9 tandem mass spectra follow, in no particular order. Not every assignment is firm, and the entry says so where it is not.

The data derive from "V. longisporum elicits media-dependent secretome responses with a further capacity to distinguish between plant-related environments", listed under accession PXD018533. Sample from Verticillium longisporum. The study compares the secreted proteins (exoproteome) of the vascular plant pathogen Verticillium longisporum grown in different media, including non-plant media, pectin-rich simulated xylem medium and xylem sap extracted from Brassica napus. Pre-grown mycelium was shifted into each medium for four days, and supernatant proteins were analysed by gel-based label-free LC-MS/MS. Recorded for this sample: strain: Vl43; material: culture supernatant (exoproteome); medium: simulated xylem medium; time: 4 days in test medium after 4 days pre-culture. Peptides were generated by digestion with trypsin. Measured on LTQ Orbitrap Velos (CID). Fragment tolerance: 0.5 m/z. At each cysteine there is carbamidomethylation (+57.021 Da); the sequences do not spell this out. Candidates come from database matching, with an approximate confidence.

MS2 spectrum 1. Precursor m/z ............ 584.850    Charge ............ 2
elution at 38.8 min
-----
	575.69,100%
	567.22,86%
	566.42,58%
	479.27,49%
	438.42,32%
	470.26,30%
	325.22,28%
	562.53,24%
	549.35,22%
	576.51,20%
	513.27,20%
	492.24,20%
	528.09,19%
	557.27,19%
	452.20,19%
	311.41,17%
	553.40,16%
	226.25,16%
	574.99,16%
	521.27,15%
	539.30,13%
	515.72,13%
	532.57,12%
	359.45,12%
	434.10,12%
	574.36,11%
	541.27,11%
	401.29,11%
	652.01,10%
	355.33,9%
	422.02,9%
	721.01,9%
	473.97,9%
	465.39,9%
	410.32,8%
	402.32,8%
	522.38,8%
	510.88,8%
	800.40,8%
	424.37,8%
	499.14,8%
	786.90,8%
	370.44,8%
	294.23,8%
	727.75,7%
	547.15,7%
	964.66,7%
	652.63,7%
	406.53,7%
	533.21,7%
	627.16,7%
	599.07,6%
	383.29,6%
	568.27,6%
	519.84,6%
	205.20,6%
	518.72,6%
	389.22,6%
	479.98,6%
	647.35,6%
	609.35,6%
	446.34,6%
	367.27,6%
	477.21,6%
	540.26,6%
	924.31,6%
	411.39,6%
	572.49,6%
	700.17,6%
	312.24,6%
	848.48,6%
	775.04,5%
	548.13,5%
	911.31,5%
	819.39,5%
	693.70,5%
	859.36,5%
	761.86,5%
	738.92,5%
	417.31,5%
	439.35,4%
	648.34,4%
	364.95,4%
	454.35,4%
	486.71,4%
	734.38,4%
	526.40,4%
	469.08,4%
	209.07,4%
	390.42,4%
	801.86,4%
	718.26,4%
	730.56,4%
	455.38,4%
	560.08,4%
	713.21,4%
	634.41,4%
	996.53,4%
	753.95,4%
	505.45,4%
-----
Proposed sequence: none found

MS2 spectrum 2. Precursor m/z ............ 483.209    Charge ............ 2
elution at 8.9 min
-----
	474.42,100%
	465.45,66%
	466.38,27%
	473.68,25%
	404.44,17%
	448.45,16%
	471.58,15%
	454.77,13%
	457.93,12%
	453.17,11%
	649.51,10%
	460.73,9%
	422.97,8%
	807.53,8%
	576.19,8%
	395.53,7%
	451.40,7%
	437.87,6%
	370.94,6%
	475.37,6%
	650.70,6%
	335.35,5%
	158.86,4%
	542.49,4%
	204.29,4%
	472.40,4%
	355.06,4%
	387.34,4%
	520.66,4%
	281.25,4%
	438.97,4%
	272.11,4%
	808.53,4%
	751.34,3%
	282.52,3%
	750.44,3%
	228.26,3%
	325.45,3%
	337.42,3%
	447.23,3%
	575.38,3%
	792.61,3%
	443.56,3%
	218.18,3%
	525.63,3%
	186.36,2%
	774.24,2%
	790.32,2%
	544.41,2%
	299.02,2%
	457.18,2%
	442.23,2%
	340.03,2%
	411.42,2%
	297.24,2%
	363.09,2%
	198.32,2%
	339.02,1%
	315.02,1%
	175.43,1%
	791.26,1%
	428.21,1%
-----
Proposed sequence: ASGTENACR - fairly confident
PTMs: only the fixed ones
Intensity explained: 32%
Order taken from the database: A1-S2, E5-A7, C8-R9
Matched peaks: 335.35 -> y2, 404.44 -> y7^2, 474.42 -> prec-18^2, 542.49 -> b6-18, 649.51 -> y5, 650.70 -> y5 M+1, 750.44 -> y6, 807.53 -> y7, 808.53 -> y7 M+1

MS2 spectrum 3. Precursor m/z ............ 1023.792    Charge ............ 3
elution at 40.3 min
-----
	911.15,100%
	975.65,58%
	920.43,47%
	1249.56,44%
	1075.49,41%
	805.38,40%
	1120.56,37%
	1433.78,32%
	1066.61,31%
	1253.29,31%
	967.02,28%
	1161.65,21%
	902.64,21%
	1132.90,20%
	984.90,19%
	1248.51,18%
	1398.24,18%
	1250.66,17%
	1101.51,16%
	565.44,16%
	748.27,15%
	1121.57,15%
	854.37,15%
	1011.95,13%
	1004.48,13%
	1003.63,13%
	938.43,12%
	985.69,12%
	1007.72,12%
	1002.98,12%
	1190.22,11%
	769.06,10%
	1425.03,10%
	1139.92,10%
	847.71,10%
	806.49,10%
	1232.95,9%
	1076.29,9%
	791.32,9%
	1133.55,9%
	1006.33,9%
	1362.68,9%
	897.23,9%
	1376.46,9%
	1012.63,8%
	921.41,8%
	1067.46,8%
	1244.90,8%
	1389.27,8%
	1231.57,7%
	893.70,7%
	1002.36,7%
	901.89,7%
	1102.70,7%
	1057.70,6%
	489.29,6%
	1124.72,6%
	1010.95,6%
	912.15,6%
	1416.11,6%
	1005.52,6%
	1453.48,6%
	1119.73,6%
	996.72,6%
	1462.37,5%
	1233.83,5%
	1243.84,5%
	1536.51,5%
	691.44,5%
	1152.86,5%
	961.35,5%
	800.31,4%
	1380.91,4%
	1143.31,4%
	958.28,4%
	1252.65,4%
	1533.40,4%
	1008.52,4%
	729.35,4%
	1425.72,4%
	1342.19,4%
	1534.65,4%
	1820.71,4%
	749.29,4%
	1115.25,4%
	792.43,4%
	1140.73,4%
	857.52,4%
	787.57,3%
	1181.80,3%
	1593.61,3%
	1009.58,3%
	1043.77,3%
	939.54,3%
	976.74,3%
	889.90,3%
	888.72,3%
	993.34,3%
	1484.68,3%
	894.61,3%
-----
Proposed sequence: AHLNEPEFYM[Oxidation]QCGNIEVTNGGSDTLAGK isolated at M+1 - fairly confident
PTMs: oxidation on M10
Intensity explained: 44%
Order taken from the database: A1-E5, P6-E7, M10-Q11, I15-E16, V17-T18, T24-K28
Matched peaks: 489.29 -> y5, 565.44 -> b5, 691.44 -> y7, 748.27 -> y8, 749.29 -> y8 M+1, 769.06 -> b12^2, 791.32 -> b7, 792.43 -> b7 M+1, 805.38 -> y9, 806.49 -> y9 M+1, 854.37 -> b14^2, 911.15 -> y18^2 or b15^2, 920.43 -> b8-18, 938.43 -> b8, 939.54 -> b8 M+1, 975.65 -> b16^2, 984.90 -> y19^2, 1075.49 -> b18^2, 1101.51 -> b9, 1102.70 -> b9 M+1, 1119.73 -> y12, 1132.90 -> b19^2, 1139.92 -> y21^2, 1232.95 -> b22^2, 1248.51 -> y13 or b10, 1252.65 -> y23^2, 1376.46 -> b11, 1536.51 -> b12, 1593.61 -> b13

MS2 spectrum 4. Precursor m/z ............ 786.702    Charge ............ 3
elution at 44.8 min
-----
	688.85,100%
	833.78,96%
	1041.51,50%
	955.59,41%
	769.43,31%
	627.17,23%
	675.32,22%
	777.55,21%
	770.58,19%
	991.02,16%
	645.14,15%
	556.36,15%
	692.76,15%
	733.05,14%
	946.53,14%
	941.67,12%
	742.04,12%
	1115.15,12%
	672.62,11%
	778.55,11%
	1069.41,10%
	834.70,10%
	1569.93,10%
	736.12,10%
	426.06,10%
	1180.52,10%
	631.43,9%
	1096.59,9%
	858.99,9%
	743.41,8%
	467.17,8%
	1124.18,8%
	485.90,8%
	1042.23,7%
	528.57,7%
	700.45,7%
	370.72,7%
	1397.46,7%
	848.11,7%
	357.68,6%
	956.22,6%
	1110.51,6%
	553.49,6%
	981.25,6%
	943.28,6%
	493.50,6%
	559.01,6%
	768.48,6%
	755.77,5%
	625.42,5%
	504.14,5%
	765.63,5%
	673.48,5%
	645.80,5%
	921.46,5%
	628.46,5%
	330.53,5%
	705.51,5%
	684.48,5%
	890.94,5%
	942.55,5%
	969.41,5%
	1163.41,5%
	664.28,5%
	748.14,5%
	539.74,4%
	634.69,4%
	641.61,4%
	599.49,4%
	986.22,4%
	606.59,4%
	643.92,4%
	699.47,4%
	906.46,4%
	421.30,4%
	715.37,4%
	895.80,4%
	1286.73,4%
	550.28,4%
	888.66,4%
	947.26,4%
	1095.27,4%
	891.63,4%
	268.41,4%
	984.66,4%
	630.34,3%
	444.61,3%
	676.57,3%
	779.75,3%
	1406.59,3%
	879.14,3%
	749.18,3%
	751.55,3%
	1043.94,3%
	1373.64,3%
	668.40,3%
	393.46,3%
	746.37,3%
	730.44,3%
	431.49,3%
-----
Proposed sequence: LYTAEDPGIHFEPYGDVSGYK - fairly confident
PTMs: none
Intensity explained: 40%
Order taken from the database: L1-Y2, P7-H10, F11-E12, Y14-G15, D16-K21
Matched peaks: 556.36 -> y15^3, 631.43 -> y11^2, 668.40 -> y6, 675.32 -> b6-18, 688.85 -> y19-18^3, 736.12 -> b13^2, 833.78 -> y15^2, 890.94 -> y16^2, 946.53 -> y17-18^2, 955.59 -> y17^2, 991.02 -> y18^2, 1041.51 -> y19^2, 1096.59 -> y10-18, 1373.64 -> b12

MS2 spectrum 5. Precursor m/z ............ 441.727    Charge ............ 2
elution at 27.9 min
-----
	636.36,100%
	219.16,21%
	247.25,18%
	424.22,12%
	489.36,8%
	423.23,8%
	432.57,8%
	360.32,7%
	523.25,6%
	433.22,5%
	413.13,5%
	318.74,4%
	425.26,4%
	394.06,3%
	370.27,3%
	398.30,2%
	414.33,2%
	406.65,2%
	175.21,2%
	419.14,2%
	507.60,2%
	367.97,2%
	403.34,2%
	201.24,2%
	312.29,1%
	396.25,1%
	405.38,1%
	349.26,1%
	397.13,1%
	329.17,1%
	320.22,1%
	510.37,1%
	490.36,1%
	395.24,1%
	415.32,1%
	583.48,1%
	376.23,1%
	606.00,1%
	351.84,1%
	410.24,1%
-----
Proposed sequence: FVFEGQR - fairly confident
PTMs: none
Intensity explained: 67%
Order taken from the database: F1-V2, G5-R7
Matched peaks: 219.16 -> a2, 247.25 -> b2, 318.74 -> y5^2, 360.32 -> y3, 489.36 -> y4, 490.36 -> y4 M+1, 523.25 -> b4, 636.36 -> y5

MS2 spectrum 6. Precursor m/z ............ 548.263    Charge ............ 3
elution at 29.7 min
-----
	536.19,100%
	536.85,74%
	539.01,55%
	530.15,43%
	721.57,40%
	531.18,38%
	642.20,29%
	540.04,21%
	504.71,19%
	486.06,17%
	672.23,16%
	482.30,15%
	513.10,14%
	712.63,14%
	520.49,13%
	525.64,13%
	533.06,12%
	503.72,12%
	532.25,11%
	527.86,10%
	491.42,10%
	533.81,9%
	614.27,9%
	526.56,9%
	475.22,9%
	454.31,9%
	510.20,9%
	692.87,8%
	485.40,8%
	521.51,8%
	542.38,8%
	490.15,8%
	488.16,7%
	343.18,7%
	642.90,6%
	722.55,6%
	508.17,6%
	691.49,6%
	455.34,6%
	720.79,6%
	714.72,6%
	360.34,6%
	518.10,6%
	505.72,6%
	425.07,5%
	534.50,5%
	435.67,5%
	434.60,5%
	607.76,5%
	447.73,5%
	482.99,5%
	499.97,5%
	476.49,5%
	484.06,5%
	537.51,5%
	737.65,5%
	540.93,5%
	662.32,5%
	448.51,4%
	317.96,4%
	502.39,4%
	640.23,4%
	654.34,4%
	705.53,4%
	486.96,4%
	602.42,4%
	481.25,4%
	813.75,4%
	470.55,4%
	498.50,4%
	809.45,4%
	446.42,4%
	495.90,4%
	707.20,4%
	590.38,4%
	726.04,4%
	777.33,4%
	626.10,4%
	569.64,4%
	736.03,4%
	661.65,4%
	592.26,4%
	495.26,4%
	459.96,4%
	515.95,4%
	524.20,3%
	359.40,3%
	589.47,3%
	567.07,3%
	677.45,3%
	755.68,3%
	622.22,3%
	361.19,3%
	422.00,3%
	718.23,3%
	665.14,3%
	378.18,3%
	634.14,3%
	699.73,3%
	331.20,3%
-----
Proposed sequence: no peptide assigned

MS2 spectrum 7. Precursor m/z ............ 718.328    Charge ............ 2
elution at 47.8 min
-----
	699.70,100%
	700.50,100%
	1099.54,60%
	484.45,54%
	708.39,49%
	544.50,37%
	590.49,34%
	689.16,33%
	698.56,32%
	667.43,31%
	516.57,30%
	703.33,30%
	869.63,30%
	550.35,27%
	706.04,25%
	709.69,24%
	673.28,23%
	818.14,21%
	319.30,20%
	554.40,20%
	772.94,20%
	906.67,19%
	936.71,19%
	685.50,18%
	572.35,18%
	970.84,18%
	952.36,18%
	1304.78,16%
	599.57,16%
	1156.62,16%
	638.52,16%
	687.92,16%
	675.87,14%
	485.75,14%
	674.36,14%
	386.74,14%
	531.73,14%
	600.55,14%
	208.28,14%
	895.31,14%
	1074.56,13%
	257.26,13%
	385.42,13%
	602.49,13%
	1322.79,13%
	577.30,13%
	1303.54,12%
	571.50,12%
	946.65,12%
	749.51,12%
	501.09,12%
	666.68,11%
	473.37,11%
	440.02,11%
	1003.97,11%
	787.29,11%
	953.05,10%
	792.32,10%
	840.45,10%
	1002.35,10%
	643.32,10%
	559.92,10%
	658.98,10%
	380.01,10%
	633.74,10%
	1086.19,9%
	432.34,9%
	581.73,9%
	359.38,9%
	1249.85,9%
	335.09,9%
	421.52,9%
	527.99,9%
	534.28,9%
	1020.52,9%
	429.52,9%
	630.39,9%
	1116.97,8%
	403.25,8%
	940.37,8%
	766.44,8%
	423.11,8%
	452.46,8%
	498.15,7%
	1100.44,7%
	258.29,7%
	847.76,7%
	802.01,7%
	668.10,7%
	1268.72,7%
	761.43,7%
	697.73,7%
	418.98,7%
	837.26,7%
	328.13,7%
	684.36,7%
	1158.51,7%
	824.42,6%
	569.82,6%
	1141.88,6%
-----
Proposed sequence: unidentified

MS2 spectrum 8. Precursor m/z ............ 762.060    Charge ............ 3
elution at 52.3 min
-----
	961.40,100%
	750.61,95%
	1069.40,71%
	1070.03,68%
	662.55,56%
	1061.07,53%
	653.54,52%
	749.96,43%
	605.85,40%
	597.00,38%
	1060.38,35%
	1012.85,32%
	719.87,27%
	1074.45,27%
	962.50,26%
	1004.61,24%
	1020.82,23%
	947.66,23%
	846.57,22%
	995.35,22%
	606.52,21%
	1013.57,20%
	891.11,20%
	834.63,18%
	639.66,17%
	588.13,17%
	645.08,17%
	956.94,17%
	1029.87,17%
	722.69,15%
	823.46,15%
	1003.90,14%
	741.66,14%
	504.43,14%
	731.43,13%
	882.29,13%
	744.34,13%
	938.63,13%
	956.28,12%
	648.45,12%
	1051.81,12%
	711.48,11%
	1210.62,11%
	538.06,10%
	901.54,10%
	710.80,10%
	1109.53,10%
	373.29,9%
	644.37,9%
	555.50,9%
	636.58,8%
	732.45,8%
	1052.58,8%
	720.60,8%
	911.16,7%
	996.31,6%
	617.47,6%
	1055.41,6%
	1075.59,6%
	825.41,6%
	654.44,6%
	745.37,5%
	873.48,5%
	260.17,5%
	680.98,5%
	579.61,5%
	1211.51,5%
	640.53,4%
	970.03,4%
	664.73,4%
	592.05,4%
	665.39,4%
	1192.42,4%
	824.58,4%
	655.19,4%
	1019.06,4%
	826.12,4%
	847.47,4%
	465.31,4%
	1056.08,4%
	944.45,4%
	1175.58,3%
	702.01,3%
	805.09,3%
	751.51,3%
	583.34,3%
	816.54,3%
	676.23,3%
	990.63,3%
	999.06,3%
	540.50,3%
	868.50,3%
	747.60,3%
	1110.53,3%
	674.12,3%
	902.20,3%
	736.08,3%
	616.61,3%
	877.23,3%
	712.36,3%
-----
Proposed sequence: unassigned

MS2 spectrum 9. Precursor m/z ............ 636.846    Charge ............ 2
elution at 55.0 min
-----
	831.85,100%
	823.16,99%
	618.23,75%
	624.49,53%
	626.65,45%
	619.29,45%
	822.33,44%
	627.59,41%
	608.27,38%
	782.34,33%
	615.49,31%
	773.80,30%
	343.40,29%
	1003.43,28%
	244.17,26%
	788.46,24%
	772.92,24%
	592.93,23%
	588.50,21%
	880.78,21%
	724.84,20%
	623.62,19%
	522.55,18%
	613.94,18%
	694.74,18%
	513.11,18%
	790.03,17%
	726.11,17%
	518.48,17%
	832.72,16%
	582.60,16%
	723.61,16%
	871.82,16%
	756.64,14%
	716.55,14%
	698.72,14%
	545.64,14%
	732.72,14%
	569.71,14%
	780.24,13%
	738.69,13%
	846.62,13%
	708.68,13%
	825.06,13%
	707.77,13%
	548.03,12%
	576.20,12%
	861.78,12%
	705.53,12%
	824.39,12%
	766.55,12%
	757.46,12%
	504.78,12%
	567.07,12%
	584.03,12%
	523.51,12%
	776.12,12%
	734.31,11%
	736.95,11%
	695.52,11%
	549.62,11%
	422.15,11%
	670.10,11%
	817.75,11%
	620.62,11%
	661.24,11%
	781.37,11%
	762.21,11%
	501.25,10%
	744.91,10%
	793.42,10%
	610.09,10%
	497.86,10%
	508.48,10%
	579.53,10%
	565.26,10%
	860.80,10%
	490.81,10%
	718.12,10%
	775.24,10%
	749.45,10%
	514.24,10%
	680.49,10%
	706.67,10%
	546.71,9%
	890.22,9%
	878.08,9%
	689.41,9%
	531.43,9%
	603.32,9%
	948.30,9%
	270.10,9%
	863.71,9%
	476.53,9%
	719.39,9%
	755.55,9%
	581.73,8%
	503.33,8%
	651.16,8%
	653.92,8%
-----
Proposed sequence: not identified